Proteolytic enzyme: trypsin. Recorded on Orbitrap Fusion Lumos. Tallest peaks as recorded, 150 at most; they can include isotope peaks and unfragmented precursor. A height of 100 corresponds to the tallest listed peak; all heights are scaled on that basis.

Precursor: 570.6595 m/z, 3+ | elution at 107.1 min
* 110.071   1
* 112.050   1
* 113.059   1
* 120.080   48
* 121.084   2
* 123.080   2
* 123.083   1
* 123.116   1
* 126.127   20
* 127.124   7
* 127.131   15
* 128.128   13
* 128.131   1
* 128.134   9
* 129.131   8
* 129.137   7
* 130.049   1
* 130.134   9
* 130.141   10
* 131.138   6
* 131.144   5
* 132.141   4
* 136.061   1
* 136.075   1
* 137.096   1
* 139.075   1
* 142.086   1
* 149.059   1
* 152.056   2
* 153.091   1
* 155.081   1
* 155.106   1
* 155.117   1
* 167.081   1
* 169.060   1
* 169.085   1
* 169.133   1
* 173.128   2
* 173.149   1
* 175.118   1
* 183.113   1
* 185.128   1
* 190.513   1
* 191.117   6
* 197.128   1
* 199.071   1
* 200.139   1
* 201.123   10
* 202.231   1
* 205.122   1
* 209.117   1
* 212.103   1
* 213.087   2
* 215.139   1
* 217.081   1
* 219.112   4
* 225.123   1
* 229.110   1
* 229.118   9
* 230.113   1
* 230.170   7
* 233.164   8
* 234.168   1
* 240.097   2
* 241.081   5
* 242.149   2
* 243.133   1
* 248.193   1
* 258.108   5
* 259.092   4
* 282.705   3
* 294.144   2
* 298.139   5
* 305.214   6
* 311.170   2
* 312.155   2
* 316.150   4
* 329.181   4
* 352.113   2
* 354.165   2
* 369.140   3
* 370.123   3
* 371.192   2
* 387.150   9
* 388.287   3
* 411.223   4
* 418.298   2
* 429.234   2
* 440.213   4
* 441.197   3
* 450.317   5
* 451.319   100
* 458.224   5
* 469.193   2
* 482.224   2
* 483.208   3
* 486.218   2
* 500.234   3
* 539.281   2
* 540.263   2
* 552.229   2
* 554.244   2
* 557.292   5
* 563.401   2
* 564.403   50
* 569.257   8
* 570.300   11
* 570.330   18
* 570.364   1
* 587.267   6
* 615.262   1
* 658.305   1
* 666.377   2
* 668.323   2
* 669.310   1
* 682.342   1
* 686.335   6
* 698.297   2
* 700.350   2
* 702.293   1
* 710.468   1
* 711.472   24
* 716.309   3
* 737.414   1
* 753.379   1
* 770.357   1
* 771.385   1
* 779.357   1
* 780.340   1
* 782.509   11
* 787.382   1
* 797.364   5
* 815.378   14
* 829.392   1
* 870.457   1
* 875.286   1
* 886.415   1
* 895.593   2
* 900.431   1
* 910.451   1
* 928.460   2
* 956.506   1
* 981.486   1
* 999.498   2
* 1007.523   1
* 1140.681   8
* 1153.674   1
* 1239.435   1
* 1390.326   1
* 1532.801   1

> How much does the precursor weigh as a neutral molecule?
(m/z − 1.00728) × 3 = 1708.957 Da.

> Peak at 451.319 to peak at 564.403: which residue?
Delta = 113.084; match: leucine or isoleucine (L/I) (residue mass 113.084).

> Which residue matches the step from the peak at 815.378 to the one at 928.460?
A gap of 113.082 fits leucine or isoleucine (L/I), residue mass 113.084.

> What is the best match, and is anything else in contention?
{"VESLQEEIAFLK[TMTpro]": "99%"}

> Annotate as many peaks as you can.
y(1) at 451.319, y(2) at 564.403, y(2)²⁺ at 282.705, y(3) at 711.472, y(4) at 782.509, y(5) at 895.593, y(7) at 1153.674, b(2) at 229.118, b(3) at 316.150, b(4) at 429.234, b(5) at 557.292, b(6) at 686.335, b(7) at 815.378, b(8) at 928.460, b(9) at 999.498, b(3)-H2O at 298.139, b(4)-H2O at 411.223, b(5)-H2O at 539.281, b(5)-NH3 at 540.263, b(6)-H2O at 668.323, b(6)-NH3 at 669.310, b(7)-H2O at 797.364, b(8)-H2O at 910.451, b(9)-H2O at 981.486, a(2) at 201.123, a(7) at 787.382, int(IA) at 185.128, int(AF-CO) at 191.117, int(ES-H2O) at 199.071, int(EI-CO) at 215.139, int(ES) at 217.081, int(AF) at 219.112, int(EI-H2O) at 225.123, int(QE-CO) at 230.113, int(QE-H2O) at 240.097, int(EE-H2O) at 241.081, int(LQ) at 242.149, int(EI) at 243.133, int(QE) at 258.108, int(EE) at 259.092, int(SLQ-H2O) at 311.170, int(SLQ) at 329.181, int(QEE-H2O) at 369.140, int(LQE) at 371.192, int(QEE) at 387.150, int(ESLQ) at 458.224, int(LQEE) at 500.234, Imm-F at 120.080, cleaved tag at 305.214, reporter at 126.127, reporter at 127.124, reporter at 127.131, reporter at 128.128, reporter at 128.131, reporter at 128.134, reporter at 129.131, reporter at 129.137, reporter at 130.134, reporter at 130.141, reporter at 131.138, reporter at 131.144, reporter at 132.141, Imm-F isotope at 121.084